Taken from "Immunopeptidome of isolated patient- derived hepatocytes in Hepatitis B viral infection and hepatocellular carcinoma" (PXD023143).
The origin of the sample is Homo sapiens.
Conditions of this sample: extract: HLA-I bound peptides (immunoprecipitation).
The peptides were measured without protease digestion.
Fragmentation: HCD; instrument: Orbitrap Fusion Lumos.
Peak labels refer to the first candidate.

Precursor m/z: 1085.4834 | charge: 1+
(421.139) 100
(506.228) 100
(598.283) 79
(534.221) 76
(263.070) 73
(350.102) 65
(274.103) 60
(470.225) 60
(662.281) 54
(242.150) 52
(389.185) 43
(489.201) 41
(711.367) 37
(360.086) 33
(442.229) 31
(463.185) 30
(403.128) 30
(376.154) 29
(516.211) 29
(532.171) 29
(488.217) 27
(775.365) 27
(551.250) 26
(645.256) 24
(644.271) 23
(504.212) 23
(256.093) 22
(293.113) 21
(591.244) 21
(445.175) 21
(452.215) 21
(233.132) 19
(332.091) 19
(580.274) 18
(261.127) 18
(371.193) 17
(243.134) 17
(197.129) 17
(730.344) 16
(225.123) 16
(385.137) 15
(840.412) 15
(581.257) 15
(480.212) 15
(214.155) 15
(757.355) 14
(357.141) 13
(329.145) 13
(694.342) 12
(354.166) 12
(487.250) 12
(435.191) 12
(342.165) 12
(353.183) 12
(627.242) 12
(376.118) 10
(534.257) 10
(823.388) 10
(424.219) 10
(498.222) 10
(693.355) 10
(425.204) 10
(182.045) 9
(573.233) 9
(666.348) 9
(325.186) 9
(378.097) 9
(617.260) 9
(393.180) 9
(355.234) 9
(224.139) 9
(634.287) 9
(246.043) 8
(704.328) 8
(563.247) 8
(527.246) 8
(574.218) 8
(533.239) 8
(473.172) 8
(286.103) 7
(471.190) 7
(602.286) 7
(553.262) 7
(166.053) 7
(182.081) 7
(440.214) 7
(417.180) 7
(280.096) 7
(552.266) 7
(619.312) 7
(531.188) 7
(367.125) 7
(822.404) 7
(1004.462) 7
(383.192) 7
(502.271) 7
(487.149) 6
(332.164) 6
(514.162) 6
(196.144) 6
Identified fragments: 182.081 y1 | 274.103 b3 | 293.113 y2-H2O | 332.091 int. SDM[Oxidation]-H2O | 350.102 int. SDM[Oxidation] | 353.183 int. QLE-H2O | 355.234 int. LQL | 357.141 b4-CH4SO | 371.193 int. QLE | 376.154 int. DM[Oxidation]L | 389.185 int. M[Oxidation]LQ | 403.128 b4-H2O | 421.139 b4 | 463.185 int. SDM[Oxidation]L | 470.225 b5-CH4SO | 502.271 int. M[Oxidation]LQL | 504.212 int. DM[Oxidation]LQ | 506.228 a5 | 516.211 b5-H2O | 534.221 b5 | 534.257 y4-H2O | 552.266 y4 | 598.283 b6-CH4SO | 634.287 a6 | 644.271 b6-H2O | 645.256 b6-NH3 | 662.281 b6 | 711.367 b7-CH4SO | 757.355 b7-H2O | 775.365 b7 | 840.412 b8-CH4SO
Likeliest peptide: ASDM[Oxidation]LQLEY
Certainty: 99%
PTMs: oxidation on M4; Theoretical neutral mass: 1084.4747 Da; Precursor mass error: +1.3 ppm; Residues the ladder does not order: A1-D3